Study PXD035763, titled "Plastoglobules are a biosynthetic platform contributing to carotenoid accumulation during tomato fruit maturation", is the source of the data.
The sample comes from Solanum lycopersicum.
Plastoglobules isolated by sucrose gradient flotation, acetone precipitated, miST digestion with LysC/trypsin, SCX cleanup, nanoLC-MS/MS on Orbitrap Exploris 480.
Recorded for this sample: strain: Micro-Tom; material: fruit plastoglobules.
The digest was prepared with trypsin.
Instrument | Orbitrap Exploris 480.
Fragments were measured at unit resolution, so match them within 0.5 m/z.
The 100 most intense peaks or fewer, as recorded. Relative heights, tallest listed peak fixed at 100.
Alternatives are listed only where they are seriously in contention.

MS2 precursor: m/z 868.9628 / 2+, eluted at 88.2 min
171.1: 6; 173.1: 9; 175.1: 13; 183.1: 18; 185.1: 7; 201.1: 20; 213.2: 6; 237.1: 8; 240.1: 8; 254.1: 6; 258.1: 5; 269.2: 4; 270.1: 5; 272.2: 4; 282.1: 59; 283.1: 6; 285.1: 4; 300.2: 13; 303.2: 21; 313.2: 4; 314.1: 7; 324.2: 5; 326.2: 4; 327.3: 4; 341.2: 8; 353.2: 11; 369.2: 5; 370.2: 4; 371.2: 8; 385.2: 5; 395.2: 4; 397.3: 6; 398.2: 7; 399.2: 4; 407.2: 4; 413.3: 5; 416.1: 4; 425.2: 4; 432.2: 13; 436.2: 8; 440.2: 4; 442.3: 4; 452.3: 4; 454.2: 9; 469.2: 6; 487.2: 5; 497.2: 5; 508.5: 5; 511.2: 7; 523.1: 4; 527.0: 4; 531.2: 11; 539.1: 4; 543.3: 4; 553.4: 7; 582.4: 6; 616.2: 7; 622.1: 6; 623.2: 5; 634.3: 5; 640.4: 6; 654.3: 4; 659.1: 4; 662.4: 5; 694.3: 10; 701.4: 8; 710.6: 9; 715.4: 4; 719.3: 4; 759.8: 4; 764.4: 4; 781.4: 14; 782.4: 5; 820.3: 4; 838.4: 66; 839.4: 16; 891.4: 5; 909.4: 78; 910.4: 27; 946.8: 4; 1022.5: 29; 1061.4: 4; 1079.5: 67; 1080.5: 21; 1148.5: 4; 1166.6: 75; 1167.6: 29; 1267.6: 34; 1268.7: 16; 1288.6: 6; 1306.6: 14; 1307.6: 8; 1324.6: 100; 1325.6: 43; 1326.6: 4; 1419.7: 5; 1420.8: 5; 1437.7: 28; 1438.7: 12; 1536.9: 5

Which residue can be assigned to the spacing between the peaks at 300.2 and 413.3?
Taking the difference yields 113.1, in agreement with leucine or isoleucine (L/I), residue mass 113.1.

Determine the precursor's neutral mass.
A neutral mass of 1735.911 Da follows from (m/z − 1.00728) × 2.

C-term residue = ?
Arginine, R.

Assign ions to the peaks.
y(1) 175.1; y(2) 303.2; y(3) 432.2; y(4) 531.2; y(5) 694.3; y(6) 781.4; y(7) 838.4; y(8) 909.4; y(9) 1022.5; y(10) 1079.5; y(11) 1166.6; y(12) 1267.6; y(12)(2+) 634.3; y(13) 1324.6; y(14) 1437.7; y(15) 1536.9; b(2) 201.1; b(3) 300.2; b(4) 413.3; b(8) 715.4; y(2)-H2O 285.1; y(6)-NH3 764.4; y(8)-H2O 891.4; y(13)-H2O 1306.6; y(14)-H2O 1419.7; y(14)-H2O(2+) 710.6; b(2)-H2O 183.1; b(3)-H2O 282.1; b(5)-H2O 452.3; b(6)-H2O 553.4; b(7)-H2O 640.4; a(2) 173.1; a(3) 272.2; a(4) 385.2; a(5) 442.3; y(6) isotope 782.4; y(7) isotope 839.4; y(8) isotope 910.4; y(10) isotope 1080.5; y(11) isotope 1167.6; y(12) isotope 1268.7; y(13) isotope 1325.6; y(14) isotope 1438.7

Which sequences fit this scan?
VTVLGTSGLAGSYVEQR
Posterior probability: 0.99

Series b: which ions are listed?
b2, b3, b4 and b8.

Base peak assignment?
The identity of the m/z 1324.6 peak is y(13): the last 13 residues (GTSGLAGSYVEQR), charge 1+.

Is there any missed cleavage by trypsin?
Missed cleavages: none.